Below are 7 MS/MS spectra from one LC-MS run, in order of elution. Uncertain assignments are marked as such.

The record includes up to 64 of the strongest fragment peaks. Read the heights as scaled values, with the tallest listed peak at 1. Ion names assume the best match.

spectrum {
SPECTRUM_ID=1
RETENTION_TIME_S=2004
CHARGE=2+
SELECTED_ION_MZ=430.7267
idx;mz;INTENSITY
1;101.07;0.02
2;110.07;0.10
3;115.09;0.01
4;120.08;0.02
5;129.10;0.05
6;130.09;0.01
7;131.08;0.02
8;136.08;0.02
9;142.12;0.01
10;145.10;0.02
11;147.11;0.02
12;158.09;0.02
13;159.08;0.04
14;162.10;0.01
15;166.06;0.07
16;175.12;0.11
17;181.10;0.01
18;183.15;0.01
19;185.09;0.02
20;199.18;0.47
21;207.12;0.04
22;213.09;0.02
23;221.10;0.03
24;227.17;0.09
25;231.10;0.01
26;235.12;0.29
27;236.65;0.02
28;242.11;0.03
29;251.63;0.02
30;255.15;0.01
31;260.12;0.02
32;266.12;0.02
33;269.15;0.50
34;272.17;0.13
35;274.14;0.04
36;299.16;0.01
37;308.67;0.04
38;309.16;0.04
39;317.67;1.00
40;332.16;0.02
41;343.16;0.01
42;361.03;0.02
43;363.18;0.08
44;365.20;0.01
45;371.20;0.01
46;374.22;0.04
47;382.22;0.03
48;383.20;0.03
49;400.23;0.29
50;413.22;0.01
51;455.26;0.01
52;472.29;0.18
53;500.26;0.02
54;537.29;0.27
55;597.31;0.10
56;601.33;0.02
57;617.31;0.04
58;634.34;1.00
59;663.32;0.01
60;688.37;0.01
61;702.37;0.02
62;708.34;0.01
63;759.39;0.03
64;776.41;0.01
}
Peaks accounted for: y1 = 175.12 | y4 = 472.29 | y4^2+ = 236.65 | y5 = 601.33 | y6 = 702.37 | y7 = 759.39 | b2 = 159.08 | b3 = 260.12 | y1-17 = 158.09 | y4-17 = 455.26 | y7-18^2+ = 371.20 | b3-18 = 242.11 | a2 = 131.08
Best hit: TGTEPSLR
Estimated confidence: highly likely, 90%
Protein match: Alpha-N-acetylneuraminide alpha-2,8-sialyltransferase (St8sia1, Q64687)
Organism: Mus musculus
Residues whose order the peaks leave open: P5-L7

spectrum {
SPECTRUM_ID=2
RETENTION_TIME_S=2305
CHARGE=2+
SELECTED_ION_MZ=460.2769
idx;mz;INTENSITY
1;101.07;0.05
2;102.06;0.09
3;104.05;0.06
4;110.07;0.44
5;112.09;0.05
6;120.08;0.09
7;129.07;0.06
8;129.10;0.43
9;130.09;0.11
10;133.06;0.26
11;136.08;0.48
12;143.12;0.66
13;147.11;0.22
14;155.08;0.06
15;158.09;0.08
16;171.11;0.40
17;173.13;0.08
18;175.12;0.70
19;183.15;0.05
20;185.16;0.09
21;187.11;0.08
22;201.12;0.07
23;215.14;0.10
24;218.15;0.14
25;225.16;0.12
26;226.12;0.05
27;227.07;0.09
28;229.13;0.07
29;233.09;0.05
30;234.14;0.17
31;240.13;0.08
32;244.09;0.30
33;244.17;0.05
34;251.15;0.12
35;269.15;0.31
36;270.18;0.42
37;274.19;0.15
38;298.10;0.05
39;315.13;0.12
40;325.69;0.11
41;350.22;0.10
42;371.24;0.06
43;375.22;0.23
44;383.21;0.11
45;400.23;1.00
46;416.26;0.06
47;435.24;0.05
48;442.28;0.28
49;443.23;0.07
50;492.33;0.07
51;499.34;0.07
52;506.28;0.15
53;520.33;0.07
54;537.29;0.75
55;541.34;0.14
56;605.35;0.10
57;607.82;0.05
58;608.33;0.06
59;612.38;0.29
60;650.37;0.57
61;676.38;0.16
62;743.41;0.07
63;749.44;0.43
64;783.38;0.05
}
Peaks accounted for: y1 = 175.12 | y3 = 400.23 | y4 = 537.29 | y4^2+ = 269.15 | y5 = 650.37 | y5^2+ = 325.69 | y6 = 749.44 | y6^2+ = 375.22 | b2 = 171.11 | b3 = 270.18 | y1-17 = 158.09 | y3-17 = 383.21 | a2 = 143.12 | int. PQ = 226.12 | int. LH = 251.15 | int. VLH = 350.22 | immonium Q = 101.07 | immonium H = 110.07 | immonium R-17 = 112.09
Best hit: GIVLHPQR
Estimated confidence: almost certain, 99%
Protein match: Low-density lipoprotein receptor-related protein 2 (Lrp2, A2ARV4)
Organism: Mus musculus
Residues whose order the peaks leave open: G1-I2, P6-Q7

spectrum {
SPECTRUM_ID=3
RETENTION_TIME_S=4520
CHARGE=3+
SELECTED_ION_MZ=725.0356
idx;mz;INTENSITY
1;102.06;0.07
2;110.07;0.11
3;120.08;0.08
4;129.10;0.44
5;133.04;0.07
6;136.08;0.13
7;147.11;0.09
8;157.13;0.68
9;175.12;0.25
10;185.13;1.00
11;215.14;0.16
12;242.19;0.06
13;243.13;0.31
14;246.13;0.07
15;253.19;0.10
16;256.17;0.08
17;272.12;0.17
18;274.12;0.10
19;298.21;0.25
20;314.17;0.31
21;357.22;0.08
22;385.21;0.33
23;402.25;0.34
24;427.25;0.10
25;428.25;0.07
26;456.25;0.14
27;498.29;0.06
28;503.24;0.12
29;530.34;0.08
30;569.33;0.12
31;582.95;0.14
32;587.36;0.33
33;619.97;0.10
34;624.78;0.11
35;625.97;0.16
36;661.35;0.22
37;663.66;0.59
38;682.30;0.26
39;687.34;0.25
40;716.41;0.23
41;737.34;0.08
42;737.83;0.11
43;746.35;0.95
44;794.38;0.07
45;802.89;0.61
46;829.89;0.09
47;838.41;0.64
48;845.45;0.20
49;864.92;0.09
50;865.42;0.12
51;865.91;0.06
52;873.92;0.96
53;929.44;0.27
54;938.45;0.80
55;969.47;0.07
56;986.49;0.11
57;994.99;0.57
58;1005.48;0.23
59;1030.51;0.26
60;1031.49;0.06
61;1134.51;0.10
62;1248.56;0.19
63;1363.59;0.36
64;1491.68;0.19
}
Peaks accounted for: y1 = 175.12 | y4 = 402.25 | y5 = 530.34 | y6 = 587.36 | y7 = 716.41 | y8 = 845.45 | y9 = 1005.48 | y9^2+ = 503.24 | y11 = 1248.56 | y11^2+ = 624.78 | y12 = 1363.59 | y12^2+ = 682.30 | y13 = 1491.68 | y13^2+ = 746.35 | y14^2+ = 802.89 | y15^2+ = 838.41 | y16^2+ = 873.92 | y17^2+ = 938.45 | y17^3+ = 625.97 | y18^2+ = 994.99 | y18^3+ = 663.66 | y19^2+ = 1030.51 | y19^3+ = 687.34 | b2 = 185.13 | b3 = 298.21 | b4 = 427.25 | b5 = 498.29 | b6 = 569.33 | y13-18^2+ = 737.34 | y13-17^2+ = 737.83 | y14-17^2+ = 794.38 | y15-17^2+ = 829.89 | y16-18^2+ = 864.92 | y16-17^2+ = 865.42 | y17-18^2+ = 929.44 | a2 = 157.13 | int. LE-28 = 215.14 | int. IK = 242.19 | int. LE = 243.13 | int. AAI = 256.17 | int. EAA = 272.12 | int. ALE = 314.17 | int. ALEA = 385.21 | int. AIKD = 428.25 | immonium E = 102.06 | immonium C(cam) = 133.04
Best hit: LALEAAIKDNEC(+57.02)EEGKGGIR
Estimated confidence: almost certain, 99%
Protein match: Solute carrier family 12 member 1 (Slc12a1, P55014)
Organism: Mus musculus
Residues whose order the peaks leave open: N10-E11, G17-I19

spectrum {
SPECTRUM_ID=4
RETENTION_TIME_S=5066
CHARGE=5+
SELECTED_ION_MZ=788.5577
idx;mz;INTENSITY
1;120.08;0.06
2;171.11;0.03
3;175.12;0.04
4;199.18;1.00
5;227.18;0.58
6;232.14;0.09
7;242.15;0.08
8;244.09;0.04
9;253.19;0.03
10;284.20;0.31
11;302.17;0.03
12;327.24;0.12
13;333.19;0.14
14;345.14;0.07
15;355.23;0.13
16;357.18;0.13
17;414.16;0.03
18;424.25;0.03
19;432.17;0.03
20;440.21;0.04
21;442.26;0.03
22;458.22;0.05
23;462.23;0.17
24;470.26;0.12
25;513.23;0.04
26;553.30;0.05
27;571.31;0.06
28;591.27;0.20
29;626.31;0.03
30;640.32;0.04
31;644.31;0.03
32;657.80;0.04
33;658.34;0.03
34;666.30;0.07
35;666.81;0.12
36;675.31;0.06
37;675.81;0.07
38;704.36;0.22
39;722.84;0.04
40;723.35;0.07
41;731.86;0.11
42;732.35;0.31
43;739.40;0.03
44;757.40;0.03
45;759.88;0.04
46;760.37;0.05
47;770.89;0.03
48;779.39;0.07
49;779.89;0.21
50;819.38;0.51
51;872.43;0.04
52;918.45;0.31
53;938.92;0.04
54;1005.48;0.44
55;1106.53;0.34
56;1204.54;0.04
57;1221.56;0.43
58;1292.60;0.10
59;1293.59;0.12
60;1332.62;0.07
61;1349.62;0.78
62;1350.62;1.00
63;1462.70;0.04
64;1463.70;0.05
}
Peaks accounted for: y1 = 175.12 | y16^2+ = 938.92 | b15^2+ = 759.88 | b19^3+ = 626.31 | b12-18^2+ = 644.31 | immonium F = 120.08
Best hit: FQVHVINEGHGSAAAVGDSADPPHYEETSFGDEAQNR
Estimated confidence: about even, 60%
Apparently also in the isolation window: ILGADTSVDLEETGR (2+), giving b2 = 227.18 | y2 = 232.14 | b3 = 284.20 | y3 = 333.19 | b4 = 355.23 | y4 = 462.23 | b5 = 470.26 | b6 = 571.31 | y5 = 591.27 | b7 = 658.34 | y6 = 704.36 | y7 = 819.38 | b9 = 872.43 | y8 = 918.45 | y9 = 1005.48 | y10 = 1106.53 | y11 = 1221.56 | y12 = 1292.60 | y13 = 1349.62 | y14 = 1462.70

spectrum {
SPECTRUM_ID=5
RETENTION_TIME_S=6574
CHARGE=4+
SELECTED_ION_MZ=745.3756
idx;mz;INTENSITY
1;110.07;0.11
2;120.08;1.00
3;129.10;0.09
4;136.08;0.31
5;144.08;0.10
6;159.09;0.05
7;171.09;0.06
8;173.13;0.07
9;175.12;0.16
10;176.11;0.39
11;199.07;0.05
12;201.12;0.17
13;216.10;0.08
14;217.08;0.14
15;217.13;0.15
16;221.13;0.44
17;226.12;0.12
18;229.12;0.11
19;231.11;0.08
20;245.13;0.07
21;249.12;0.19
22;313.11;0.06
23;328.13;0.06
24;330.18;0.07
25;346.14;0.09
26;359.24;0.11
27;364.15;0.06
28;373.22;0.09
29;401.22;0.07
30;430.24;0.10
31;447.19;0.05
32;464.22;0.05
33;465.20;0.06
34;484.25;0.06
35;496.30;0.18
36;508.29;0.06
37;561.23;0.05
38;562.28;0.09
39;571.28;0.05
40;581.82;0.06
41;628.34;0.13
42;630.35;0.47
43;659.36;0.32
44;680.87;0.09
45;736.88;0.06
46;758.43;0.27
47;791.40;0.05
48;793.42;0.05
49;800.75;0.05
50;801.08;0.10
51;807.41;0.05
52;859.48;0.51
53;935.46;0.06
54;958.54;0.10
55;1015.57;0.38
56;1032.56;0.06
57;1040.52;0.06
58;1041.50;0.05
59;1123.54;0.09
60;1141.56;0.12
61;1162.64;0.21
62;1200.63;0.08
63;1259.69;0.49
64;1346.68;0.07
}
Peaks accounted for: y1 = 175.12 | y3 = 359.24 | y4 = 496.30 | y5 = 659.36 | y5^2+ = 330.18 | y6 = 758.43 | y7 = 859.48 | y7^2+ = 430.24 | y8 = 958.54 | y9 = 1015.57 | y9^2+ = 508.29 | y10 = 1162.64 | y10^2+ = 581.82 | y11 = 1259.69 | y11^2+ = 630.35 | y12^2+ = 680.87 | y21^2+ = 1200.63 | y21^3+ = 800.75 | b2 = 249.12 | b3 = 364.15 | b4 = 465.20 | b25^3+ = 935.46 | b2-18 = 231.11 | b3-18 = 346.14 | b4-18 = 447.19 | b5-18 = 561.23 | a2 = 221.13 | int. SL-28 = 173.13 | int. TD-18 = 199.07 | int. SL = 201.12 | int. TN = 216.10 | int. TD = 217.08 | int. PF-28 = 217.13 | int. PQ = 226.12 | int. PF = 245.13 | int. PFGV = 401.22 | immonium H = 110.07 | immonium F = 120.08 | immonium Y = 136.08 | y21^3+ M+1 = 801.08
Best hit: FTDTNPQVYHQSSLTPFGVTVYHALR
Estimated confidence: almost certain, 99%
Protein match: Low-density lipoprotein receptor-related protein 2 (Lrp2, A2ARV4)
Organism: Mus musculus
Residues whose order the peaks leave open: F1-T2, P6-L14, A24-L25

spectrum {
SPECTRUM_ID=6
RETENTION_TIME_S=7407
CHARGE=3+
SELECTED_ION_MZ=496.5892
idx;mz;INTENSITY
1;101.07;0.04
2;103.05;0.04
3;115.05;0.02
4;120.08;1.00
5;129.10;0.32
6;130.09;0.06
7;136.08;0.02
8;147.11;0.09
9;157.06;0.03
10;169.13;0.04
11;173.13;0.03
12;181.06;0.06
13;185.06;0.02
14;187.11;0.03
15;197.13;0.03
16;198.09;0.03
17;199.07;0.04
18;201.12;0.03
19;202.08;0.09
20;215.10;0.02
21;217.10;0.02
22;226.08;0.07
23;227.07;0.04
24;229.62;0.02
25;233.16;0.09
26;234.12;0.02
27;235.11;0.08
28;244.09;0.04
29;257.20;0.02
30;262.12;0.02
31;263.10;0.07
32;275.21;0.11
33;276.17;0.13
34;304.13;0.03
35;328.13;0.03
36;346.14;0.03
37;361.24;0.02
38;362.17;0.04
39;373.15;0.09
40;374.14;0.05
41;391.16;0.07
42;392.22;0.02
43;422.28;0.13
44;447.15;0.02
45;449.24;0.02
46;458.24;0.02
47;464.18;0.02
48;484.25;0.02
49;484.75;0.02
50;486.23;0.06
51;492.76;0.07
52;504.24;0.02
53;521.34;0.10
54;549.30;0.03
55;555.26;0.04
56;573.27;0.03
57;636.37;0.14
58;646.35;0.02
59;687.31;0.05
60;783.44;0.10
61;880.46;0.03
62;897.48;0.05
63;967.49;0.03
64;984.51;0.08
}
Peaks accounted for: y1 = 147.11 | y2 = 275.21 | y3 = 422.28 | y4 = 521.34 | y5 = 636.37 | y6 = 783.44 | y6^2+ = 392.22 | y7 = 897.48 | y7^2+ = 449.24 | y8 = 984.51 | y8^2+ = 492.76 | y9^2+ = 549.30 | b2 = 244.09 | b3 = 391.16 | b4 = 504.24 | y1-18 = 129.10 | y1-17 = 130.09 | y2-18 = 257.20 | y7-17 = 880.46 | y8-17 = 967.49 | y8-17^2+ = 484.25 | b2-18 = 226.08 | b2-17 = 227.07 | b3-18 = 373.15 | b3-17 = 374.14 | b4-18 = 486.23 | b5-18 = 573.27 | b6-18 = 687.31 | a1 = 101.07 | int. LS-28 = 173.13 | int. DV-28 = 187.11 | int. LS = 201.12 | int. SN = 202.08 | int. DV = 215.10 | int. NF-28 = 234.12 | int. DF-28 = 235.11 | int. NF = 262.12 | int. DF = 263.10 | int. FK = 276.17 | int. FDV = 362.17 | int. SNFD = 464.18 | immonium F = 120.08
Best hit: QDFLSNFDVFKK
Estimated confidence: almost certain, 99%
Protein match: Sodium-coupled monocarboxylate transporter 1 (Slc5a8, Q8BYF6)
Organism: Mus musculus
Residues whose order the peaks leave open: Q1-D2

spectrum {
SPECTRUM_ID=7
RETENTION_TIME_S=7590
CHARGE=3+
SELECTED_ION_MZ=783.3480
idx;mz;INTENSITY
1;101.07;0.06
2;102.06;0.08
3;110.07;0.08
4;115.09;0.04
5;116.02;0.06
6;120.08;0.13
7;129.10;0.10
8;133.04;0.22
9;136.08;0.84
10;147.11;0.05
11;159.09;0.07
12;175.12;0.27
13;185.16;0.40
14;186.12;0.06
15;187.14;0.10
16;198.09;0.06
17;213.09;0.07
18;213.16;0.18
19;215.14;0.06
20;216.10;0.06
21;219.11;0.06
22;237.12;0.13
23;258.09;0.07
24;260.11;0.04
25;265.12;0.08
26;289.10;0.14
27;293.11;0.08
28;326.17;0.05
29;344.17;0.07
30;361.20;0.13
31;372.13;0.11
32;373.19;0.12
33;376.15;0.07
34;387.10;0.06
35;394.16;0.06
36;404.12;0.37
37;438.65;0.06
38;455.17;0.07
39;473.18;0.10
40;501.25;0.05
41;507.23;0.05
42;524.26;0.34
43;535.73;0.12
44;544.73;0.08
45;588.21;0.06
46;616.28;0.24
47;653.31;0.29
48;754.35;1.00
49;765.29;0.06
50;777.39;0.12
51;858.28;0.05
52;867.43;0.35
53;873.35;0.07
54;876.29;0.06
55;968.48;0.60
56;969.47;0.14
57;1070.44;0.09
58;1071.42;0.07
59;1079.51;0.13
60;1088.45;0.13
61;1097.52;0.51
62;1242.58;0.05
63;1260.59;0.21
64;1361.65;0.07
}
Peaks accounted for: y1 = 175.12 | y2 = 361.20 | y3 = 524.26 | y4 = 653.31 | y5 = 754.35 | y6 = 867.43 | y7 = 968.48 | y8 = 1097.52 | y9 = 1260.59 | y10 = 1361.65 | b2 = 213.16 | b3 = 373.19 | b4 = 501.25 | b5 = 616.28 | b7 = 873.35 | b9 = 1088.45 | y2-17 = 344.17 | y3-17 = 507.23 | y8-18 = 1079.51 | y9-18 = 1242.58 | b9-18 = 1070.44 | b9-17 = 1071.42 | a2 = 185.16 | int. TL-28 = 187.14 | int. NT-18 = 198.09 | int. DP = 213.09 | int. TL = 215.14 | int. NT = 216.10 | int. TY-28 = 237.12 | int. PC(+57.02) = 258.09 | int. VC(+57.02) = 260.11 | int. TY = 265.12 | int. C(+57.02)Q = 289.10 | int. YE = 293.11 | int. PC(+57.02)N = 372.13 | int. TYE-18 = 376.15 | int. TYE = 394.16 | int. C(+57.02)QD = 404.12 | int. PC(+57.02)NT = 473.18 | int. PC(+57.02)NTYE = 765.29 | immonium Q = 101.07 | immonium E = 102.06 | immonium C(cam) = 133.04 | immonium Y = 136.08 | immonium W = 159.09
Best hit: LVC(+57.02)QDPC(+57.02)NTYETLTEYWR
Estimated confidence: almost certain, 99%
Residues whose order the peaks leave open: L1-V2, P6-C7

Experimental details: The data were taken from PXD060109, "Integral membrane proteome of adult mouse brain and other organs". Species sampled: Mus musculus. For digestion, trypsin was used.